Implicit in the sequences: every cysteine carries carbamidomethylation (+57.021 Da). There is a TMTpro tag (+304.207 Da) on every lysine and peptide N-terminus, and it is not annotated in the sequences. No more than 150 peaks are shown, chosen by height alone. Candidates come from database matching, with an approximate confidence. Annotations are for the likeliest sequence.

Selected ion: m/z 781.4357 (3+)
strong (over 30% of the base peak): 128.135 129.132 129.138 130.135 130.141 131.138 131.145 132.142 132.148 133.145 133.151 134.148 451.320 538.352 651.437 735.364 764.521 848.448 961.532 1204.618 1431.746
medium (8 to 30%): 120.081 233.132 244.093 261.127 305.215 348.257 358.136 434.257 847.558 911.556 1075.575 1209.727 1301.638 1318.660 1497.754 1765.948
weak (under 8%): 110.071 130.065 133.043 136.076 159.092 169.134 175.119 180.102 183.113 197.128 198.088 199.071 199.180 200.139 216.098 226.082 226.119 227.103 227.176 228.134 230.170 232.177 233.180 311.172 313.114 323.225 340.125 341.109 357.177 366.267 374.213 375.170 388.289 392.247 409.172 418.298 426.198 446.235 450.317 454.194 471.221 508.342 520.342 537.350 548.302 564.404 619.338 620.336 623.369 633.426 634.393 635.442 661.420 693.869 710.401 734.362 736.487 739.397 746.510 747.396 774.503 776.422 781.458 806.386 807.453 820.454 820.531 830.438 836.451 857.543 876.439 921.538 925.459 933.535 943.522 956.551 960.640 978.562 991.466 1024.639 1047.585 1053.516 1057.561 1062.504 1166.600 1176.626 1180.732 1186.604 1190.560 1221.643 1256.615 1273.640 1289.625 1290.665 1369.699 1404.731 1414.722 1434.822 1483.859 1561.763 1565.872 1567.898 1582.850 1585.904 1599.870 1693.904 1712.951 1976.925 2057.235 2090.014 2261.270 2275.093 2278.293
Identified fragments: 451.320 y(1) +K; 538.352 y(2) +S; 651.437 y(3) +L; 764.521 y(4) +L; 911.556 y(5) +M[Oxidation]; 1024.639 y(6) +I; 434.257 b(1) +E; 620.336 b(2) +W; 735.364 b(3) +D; 848.448 b(4) +L; 961.532 b(5) +L; 1075.575 b(6) +N; 1204.618 b(7) +E; 1318.660 b(8) +N; 1431.746 b(9) +I; 520.342 y(2)-18; 633.426 y(3)-18; 746.510 y(4)-18; 847.558 y(5)-64; 960.640 y(6)-64; 830.438 b(4)-18; 943.522 b(5)-18; 1057.561 b(6)-18; 1186.604 b(7)-18; 1301.638 b(8)-17; 1414.722 b(9)-17; 1561.763 b(10)-17; 820.454 a(4); 933.535 a(5); 1047.585 a(6); 1176.626 a(7); 1290.665 a(8); 199.180 int. LL-28; 200.139 int. LN-28; 216.098 int. NE-28; 226.082 int. NE-18; 227.176 int. LL; 228.134 int. LN; 233.132 int. IM[Oxidation]-28; 244.093 int. NE; 261.127 int. IM[Oxidation]; 340.125 int. NEN-18; 357.177 int. LNE; 358.136 int. NEN; 374.213 int. IM[Oxidation]L; 375.170 int. NIM[Oxidation]; 471.221 int. LNEN; 159.092 Imm-W; 305.215 tag ion; 128.135 reporter; 129.132 reporter; 129.138 reporter; 130.135 reporter; 130.141 reporter; 131.138 reporter; 131.145 reporter; 132.142 reporter; 132.148 reporter; 133.145 reporter; 133.151 reporter; 134.148 reporter
First choice: EWDLLNENIM[Oxidation]LLSK (99%)
Modifications: oxidation on M10
Chemical formula: C93[13C]14H174N20[15N]4O31S
Precursor mass error: +0.2 ppm
Intensity explained: 80%
Backbone bonds with an ion: 13 of 13
Measured neutral mass: 2341.285 Da
Order taken from the database: none
Likely co-fragmented peptide: DQAQEDAQVAAEILEIADTPSGDK, charge 4, m/z 781.40; its peaks: 548.302 b(2); 619.338 b(3); 623.369 y(3); 710.401 y(4); 747.396 b(4); 807.453 y(5); 876.439 b(5); 991.466 b(6); 1062.504 b(7); 1190.560 b(8); 1289.625 b(9)

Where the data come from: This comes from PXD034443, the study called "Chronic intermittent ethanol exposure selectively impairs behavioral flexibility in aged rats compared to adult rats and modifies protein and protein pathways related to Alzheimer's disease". This sample is of Rattus norvegicus origin. Recorded for this sample: material: hippocampus; time: aged (70 weeks old at start); tmt mix: ethanol gavage and water gavage rats; fraction: 8. Protein cleavage by trypsin. MS instrument: Q Exactive HF.